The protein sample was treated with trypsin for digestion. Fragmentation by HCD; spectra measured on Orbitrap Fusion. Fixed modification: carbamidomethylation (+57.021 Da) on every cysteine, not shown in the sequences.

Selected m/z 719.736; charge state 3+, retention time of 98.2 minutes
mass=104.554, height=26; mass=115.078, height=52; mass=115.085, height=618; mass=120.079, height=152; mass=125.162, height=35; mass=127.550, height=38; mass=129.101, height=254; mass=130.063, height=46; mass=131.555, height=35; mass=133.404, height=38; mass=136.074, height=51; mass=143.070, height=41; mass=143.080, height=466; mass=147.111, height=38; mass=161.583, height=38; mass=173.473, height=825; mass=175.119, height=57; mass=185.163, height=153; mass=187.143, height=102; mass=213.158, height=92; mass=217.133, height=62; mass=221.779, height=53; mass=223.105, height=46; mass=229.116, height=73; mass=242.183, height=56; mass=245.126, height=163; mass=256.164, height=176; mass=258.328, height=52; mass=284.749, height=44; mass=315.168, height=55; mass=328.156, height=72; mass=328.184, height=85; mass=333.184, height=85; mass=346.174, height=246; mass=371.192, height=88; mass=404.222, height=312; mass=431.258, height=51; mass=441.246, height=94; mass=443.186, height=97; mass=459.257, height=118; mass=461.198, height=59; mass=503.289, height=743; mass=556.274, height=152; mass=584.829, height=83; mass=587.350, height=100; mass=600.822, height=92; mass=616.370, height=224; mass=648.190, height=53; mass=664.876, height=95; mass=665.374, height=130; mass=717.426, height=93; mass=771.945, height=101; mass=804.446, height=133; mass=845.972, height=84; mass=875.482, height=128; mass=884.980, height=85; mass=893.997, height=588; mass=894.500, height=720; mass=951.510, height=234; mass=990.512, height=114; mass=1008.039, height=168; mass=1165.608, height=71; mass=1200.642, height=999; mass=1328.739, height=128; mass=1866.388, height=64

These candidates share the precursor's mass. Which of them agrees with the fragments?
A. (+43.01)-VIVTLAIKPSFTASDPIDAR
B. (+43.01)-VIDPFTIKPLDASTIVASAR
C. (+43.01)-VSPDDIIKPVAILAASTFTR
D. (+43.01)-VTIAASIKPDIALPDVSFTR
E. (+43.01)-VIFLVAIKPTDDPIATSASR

Chosen: B ((+43.01)-VIDPFTIKPLDASTIVASAR). Matched fragment ions of the b and y series: 4 for A, 19 for B, 2 for C, 3 for D and 5 for E.

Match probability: 85%
Fragment annotation: {"y12+": 1200.642, "y5+": 503.289, "y17++ iso1": 894.500, "a1+": 115.085, "y17++": 893.997, "b1+": 143.080, "y4+": 404.222, "int. PFT": 346.174, "y18++": 951.510, "y6+": 616.370, "b2+": 256.164, "y19++": 1008.039, "int. PF": 245.126, "int. IV-CO": 185.163, "imm. F": 120.079, "y8+": 804.446, "y13++ iso1": 665.374, "y9+": 875.482, "y13+": 1328.739, "int. PFTI": 459.257, "y10+": 990.512, "y15++": 771.945, "int. PFTIK": 587.350, "y13++": 664.876, "y7+": 717.426, "y12++": 600.822, "int. IV": 213.158, "b3+": 371.192, "y17-H2O++": 884.980, "y3+": 333.184, "int. ID": 229.116, "int. PF-CO": 217.133, "int. DPFT": 461.198, "y1+": 175.119, "int. IK": 242.183}